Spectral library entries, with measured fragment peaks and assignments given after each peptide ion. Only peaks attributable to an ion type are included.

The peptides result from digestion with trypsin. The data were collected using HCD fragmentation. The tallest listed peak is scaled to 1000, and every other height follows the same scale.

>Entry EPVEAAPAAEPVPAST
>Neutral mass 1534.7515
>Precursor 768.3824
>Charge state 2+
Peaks
102.056/51 a1,
189.087/141 y2-H2O,
207.098/196 y2,
227.103/19 b2,
238.119/20 internal-PAS-H2O,
240.134/101 internal-AAP,
256.129/373 internal-PAS,
260.125/53 y3-H2O,
272.125/43 internal-EAA,
278.135/23 y3,
298.141/54 internal-AEP,
300.155/78 internal-VEA,
308.161/20 b3-H2O,
326.172/110 b3,
357.177/226 y4-H2O,
365.219/18 internal-PVPA,
369.177/370 internal-EAAP,
375.188/1000 y4,
397.208/99 internal-PVEA,
437.204/125 b4-H2O,
466.231/113 internal-PAAEP,
468.247/115 internal-PVEAA,
498.259/18 a5,
508.241/280 b5-H2O,
526.253/59 b5,
565.298/158 internal-PVEAAP,
569.297/43 a6,
571.311/46 y6,
579.278/131 b6-H2O,
597.289/241 b6,
694.342/58 b7,
765.379/62 b8,
836.417/136 b9,
937.463/21 a10,
947.450/18 b10-H2O,
965.457/203 b10,
1161.584/40 b12
Assignment confidence: 0.99